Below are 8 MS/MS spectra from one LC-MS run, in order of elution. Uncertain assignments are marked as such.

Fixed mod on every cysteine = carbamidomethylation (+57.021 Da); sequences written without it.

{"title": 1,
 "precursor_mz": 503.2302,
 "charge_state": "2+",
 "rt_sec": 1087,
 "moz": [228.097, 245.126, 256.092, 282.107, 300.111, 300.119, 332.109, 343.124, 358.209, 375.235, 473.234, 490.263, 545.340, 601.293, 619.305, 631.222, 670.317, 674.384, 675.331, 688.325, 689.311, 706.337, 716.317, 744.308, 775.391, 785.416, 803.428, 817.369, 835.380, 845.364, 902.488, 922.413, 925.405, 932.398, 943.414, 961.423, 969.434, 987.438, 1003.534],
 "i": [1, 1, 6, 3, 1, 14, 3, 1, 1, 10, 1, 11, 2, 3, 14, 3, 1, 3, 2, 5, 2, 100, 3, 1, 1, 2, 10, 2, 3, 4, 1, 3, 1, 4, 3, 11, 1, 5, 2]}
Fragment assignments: [(375.235, "y3"), (490.263, "y4"), (619.305, "y5"), (706.337, "y6"), (835.380, "y7"), (922.413, "y8"), (300.119, "b3"), (631.222, "b6"), (744.308, "b7"), (245.126, "y2-NH3"), (358.209, "y3-NH3"), (473.234, "y4-NH3"), (601.293, "y5-H2O"), (688.325, "y6-H2O"), (689.311, "y6-NH3"), (817.369, "y7-H2O"), (282.107, "b3-H2O"), (332.109, "int. SED")]
Call: T(-h2o)SESEDLSR (strong, 85%) or something else (very weak, 15%)

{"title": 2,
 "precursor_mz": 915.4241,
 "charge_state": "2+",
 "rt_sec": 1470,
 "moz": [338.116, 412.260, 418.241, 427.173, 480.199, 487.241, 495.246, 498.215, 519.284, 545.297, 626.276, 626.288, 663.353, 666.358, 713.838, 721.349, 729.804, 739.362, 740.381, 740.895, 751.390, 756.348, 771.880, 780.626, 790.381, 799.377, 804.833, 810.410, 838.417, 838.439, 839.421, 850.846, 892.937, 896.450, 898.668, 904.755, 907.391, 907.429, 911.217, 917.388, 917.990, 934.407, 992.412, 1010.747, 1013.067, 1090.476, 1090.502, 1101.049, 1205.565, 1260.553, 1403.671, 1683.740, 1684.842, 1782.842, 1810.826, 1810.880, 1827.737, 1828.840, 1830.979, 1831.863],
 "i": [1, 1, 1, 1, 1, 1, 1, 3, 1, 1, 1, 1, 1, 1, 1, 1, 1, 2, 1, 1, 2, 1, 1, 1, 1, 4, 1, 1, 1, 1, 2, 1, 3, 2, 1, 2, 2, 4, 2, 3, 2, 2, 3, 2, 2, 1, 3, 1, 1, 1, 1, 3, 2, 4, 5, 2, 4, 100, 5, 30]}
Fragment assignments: [(519.284, "y5"), (992.412, "y10"), (1403.671, "y15"), (799.377, "y17^2+"), (427.173, "b4"), (498.215, "b5"), (626.276, "b7"), (739.362, "b8"), (838.417, "b9"), (1683.740, "b18"), (917.388, "y9-H2O"), (790.381, "y17-H2O^2+"), (480.199, "b5-H2O"), (721.349, "b8-H2O")]
Call: TMGHAGAIVGGDEDTAQ(deam)AK (strong, 85%) or something else (very weak, 15%)

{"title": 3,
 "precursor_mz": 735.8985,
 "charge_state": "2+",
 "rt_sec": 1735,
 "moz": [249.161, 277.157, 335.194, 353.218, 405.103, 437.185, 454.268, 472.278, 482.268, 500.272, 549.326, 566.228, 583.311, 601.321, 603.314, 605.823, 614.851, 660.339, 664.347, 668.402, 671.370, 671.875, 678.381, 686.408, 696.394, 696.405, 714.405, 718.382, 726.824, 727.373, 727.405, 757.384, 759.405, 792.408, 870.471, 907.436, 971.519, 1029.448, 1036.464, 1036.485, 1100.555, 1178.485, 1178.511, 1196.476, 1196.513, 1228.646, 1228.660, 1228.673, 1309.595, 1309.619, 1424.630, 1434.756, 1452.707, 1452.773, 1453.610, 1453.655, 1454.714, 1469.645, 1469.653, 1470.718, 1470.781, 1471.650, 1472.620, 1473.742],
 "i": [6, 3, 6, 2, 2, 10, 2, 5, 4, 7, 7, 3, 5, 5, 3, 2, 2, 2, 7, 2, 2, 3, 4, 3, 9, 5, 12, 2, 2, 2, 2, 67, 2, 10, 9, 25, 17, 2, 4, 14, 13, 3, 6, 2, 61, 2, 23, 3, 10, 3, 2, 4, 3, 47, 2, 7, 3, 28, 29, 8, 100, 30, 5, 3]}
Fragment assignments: [(603.314, "y5"), (660.339, "y6"), (757.384, "y7"), (870.471, "y8"), (971.519, "y9"), (1100.555, "y10"), (1228.660, "y11"), (671.370, "y12^2+"), (500.272, "b4"), (601.321, "b5"), (714.405, "b6"), (605.823, "y11-H2O^2+"), (353.218, "b3-H2O"), (482.268, "b4-H2O"), (583.311, "b5-H2O"), (696.394, "b6-H2O"), (472.278, "a4"), (686.408, "a6"), (727.373, "parent-NH3^2+"), (1470.781, "parent")]
Call: EIKETLPGAQ(deam)VER (strong, 95%)

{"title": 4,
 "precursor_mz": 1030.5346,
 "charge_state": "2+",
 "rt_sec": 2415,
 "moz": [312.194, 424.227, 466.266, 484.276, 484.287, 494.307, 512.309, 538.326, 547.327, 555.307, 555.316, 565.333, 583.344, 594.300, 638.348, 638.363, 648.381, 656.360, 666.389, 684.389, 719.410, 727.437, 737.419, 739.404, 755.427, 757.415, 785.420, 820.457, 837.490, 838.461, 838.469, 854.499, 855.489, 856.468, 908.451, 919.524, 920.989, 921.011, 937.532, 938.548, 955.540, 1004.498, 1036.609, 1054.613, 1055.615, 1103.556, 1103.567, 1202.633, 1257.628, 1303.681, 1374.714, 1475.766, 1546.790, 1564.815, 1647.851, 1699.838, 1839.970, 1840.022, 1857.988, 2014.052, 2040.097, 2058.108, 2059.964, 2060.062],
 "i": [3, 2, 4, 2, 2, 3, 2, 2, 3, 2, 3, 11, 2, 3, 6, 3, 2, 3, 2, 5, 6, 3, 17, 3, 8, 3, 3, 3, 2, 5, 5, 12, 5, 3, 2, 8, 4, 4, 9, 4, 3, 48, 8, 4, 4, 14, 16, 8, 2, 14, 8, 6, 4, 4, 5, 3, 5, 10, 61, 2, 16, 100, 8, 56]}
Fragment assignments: [(594.300, "y4"), (512.309, "b5"), (583.344, "b6"), (684.389, "b7"), (755.427, "b8"), (856.468, "b9"), (955.540, "b10"), (1054.613, "b11"), (565.333, "b6-H2O"), (737.419, "b8-H2O"), (838.469, "b9-H2O"), (937.532, "b10-H2O"), (1036.609, "b11-H2O"), (2060.062, "parent"), (1055.615, "b11 isotope")]
Call: TVPLTATATVVPGQ(deam)Q(deam)YHFK (very weak, 35%) or TVPLTATATVVPGQQ(deam)YHFK as its M+1 isotope (very weak, 30%) or TVPLTATATVVPGQ(deam)QYHFK as its M+1 isotope (very weak, 25%)
Either deamidation, or the instrument picked a heavier isotope.

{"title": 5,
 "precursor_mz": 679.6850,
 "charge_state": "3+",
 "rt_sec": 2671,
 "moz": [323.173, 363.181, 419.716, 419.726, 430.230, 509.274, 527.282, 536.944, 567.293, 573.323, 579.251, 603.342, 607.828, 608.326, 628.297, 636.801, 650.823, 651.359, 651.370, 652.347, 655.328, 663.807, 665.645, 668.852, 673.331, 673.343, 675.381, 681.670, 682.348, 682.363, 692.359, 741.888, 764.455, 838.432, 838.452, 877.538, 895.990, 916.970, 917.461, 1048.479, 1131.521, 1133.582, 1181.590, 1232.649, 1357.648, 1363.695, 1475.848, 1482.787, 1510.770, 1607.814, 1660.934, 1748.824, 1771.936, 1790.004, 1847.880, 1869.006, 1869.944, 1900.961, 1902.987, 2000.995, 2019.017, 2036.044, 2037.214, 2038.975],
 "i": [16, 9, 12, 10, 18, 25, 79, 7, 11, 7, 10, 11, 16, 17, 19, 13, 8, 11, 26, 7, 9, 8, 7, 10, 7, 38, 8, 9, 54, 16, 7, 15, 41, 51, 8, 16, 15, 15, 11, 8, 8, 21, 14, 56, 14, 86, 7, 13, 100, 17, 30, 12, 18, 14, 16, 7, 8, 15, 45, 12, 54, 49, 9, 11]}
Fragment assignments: [(651.370, "y5"), (764.455, "y6"), (877.538, "y7"), (1475.848, "y13"), (1660.934, "y15"), (636.801, "b12^2+"), (1771.936, "y16-H2O"), (673.343, "parent-H2O^3+"), (2036.044, "parent")]
Call: MDEGQKPSTGQLIYLIDK as its M+1 isotope (strong, 85%) or something else (very weak, 15%)

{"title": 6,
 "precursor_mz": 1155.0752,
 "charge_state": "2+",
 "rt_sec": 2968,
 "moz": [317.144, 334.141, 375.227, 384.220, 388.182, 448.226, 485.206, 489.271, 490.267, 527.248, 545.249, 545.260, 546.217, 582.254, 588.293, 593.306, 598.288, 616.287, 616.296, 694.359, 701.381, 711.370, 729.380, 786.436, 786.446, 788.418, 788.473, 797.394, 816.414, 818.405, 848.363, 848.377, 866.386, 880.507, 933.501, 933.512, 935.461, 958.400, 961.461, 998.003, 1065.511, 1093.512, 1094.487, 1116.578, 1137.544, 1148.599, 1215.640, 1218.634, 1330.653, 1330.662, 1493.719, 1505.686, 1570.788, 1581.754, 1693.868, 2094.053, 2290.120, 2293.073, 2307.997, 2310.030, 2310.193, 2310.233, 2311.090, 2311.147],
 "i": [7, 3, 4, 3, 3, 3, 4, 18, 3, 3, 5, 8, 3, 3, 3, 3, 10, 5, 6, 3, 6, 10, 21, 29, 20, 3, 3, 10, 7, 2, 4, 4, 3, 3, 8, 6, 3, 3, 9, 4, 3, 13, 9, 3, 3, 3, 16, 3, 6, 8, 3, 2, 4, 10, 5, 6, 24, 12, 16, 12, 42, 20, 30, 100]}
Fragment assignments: [(375.227, "y3"), (489.271, "y4"), (786.436, "y7"), (933.501, "y8"), (1215.640, "y11"), (1330.662, "y12"), (1493.719, "y13"), (1693.868, "y15"), (2094.053, "y19"), (317.144, "b3"), (545.260, "b5"), (616.296, "b6"), (729.380, "b7"), (816.414, "b8"), (1094.487, "b10"), (527.248, "b5-H2O"), (598.288, "b6-H2O"), (711.370, "b7-H2O"), (961.461, "b9-H2O"), (1505.686, "b14-H2O"), (701.381, "a7"), (788.418, "a8")]
Call: SQTIDALSYN(deam)PANFPTVNVEK (very strong, 98%)

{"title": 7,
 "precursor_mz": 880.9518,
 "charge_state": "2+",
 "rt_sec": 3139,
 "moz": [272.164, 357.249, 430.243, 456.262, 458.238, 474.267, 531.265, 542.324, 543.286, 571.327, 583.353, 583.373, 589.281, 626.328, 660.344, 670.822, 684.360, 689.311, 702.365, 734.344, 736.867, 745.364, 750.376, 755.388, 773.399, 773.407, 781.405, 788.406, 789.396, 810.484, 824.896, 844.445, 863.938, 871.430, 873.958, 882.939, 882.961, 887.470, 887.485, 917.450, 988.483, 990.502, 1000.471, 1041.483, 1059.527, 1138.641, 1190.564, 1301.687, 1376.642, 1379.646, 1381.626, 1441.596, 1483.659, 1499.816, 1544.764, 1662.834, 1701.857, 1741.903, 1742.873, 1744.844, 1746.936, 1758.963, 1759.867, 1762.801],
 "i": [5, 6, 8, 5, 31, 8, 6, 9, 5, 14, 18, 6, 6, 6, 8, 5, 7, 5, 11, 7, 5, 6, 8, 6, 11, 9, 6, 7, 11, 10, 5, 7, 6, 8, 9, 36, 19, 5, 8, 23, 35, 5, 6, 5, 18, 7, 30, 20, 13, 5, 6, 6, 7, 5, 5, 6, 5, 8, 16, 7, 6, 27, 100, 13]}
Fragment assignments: [(474.267, "y4"), (660.344, "y5"), (788.406, "y6"), (917.450, "y7"), (988.483, "y8"), (1059.527, "y9"), (1190.564, "y10"), (1376.642, "y11"), (745.364, "y12^2+"), (272.164, "b3"), (571.327, "b5"), (702.365, "b6"), (773.399, "b7"), (844.445, "b8"), (736.867, "y12-NH3^2+"), (684.360, "b6-H2O"), (755.388, "b7-H2O"), (458.238, "int. GTLW")]
Call: IGTLWMAAQ(deam)QWQQAK (moderate, 70%) or IGTLWMAAQQ(deam)WQQAK (very weak, 25%)
The peaks do not settle the modification site.

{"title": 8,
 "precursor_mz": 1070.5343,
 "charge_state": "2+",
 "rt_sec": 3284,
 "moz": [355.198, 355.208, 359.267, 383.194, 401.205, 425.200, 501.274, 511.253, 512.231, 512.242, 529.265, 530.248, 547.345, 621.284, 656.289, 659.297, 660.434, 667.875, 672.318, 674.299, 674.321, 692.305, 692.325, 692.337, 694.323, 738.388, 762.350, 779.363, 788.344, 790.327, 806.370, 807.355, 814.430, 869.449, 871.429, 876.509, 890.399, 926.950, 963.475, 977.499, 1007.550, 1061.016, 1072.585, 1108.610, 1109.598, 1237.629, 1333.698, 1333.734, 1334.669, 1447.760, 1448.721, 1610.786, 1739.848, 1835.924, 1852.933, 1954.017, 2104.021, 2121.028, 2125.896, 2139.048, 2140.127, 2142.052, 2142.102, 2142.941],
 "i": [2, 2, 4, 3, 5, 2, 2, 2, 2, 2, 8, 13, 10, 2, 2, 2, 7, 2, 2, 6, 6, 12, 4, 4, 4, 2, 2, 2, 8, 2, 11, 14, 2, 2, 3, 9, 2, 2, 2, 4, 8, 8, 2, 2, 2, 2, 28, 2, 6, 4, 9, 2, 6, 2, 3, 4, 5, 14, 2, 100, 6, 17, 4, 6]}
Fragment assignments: [(359.267, "y3"), (547.345, "y5"), (660.434, "y6"), (876.509, "y8"), (1007.550, "y9"), (1108.610, "y10"), (1333.698, "y12"), (1448.721, "y13"), (1739.848, "y15"), (1852.933, "y16"), (1954.017, "y17"), (977.499, "y17^2+"), (401.205, "b4"), (529.265, "b5"), (692.325, "b6"), (807.355, "b7"), (1835.924, "y16-NH3"), (383.194, "b4-H2O"), (511.253, "b5-H2O"), (512.231, "b5-NH3"), (674.321, "b6-H2O"), (790.327, "b7-NH3"), (779.363, "a7")]
Call: DATLQYN(deam)PQTMSELSTLVK (very strong, 98%)

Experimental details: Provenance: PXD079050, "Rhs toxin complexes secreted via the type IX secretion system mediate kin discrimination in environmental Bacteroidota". Source organism: Chryseobacterium nematophagum. The study asks how Rhs toxin complexes (RtnA, RtnB, RtnC) of Chryseobacterium nematophagum are secreted and whether secretion depends on the type IX secretion system. Culture supernatant proteins (secretomes) from wild type and a T9SS mutant were compared by label-free proteomics, three replicates each. Experimental condition: material: culture supernatant (secreted proteins); time: overnight culture; extract: TCA precipitation. Peptides were generated by digestion with trypsin. What were the spectra measured on? timsTOF HT.